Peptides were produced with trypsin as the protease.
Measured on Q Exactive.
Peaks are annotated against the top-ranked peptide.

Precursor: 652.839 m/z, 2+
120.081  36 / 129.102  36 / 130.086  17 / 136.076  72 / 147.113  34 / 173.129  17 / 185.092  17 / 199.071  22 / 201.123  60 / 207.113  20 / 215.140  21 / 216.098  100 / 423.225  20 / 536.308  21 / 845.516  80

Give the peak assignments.
147.11 y1, 423.23 y3, 536.31 y4, 845.52 y7, 216.10 b2, 129.10 y1-H2O, 130.09 y1-NH3, 199.07 b2-NH3, 120.08 immonium F

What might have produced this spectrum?
TNEDPLVIFEK
How sure: confident, 99%

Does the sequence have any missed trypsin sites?
The peptide contains none.